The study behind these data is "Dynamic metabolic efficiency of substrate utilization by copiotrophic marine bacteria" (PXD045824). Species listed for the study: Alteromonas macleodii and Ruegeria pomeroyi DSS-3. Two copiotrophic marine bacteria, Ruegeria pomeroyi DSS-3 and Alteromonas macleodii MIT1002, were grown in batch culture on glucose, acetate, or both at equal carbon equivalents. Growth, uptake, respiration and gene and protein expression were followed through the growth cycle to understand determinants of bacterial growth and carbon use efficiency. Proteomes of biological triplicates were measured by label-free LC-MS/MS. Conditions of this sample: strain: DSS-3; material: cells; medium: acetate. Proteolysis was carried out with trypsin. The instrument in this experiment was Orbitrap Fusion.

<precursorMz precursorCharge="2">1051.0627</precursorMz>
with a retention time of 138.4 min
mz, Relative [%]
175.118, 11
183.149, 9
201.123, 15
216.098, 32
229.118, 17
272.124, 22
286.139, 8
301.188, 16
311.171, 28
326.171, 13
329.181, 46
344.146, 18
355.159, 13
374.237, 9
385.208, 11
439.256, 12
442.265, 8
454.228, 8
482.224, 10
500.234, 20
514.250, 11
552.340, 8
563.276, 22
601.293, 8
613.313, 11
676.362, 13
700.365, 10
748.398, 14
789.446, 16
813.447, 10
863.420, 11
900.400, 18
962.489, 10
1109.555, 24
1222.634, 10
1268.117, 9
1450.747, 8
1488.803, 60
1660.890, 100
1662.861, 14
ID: GVDLDIPAGEFVVLLGASGSGK
Confidence in the match: 90%
Mods: none | Molecular formula: C94H153N23O31 | Precursor mass error: +0.3 ppm | Share of listed intensity explained: 46% | Bonds covered: 7 of 21 | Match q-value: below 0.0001 | Protein: ABC transporter, ATP-binding protein (SPO1495, Q5LTB9) | Protein positions: 27-48 | Neutral mass: 2100.111 Da | Stretches of unproven order: G1-D3, P7-V13, G16-K22
Assignments: 216.098 = int. GAS, 272.124 = b3, 326.171 = int. DIP, 329.181 = int. LGAS, 344.146 = int. DLD, 355.159 = int. PAGE, 385.208 = b4, 439.256 = int. LDIP, 482.224 = b5-H2O, 500.234 = b5, 563.276 = y7, 601.293 = int. PAGEFV, 613.313 = b6, 676.362 = y8, 789.446 = y9, 1488.803 = y16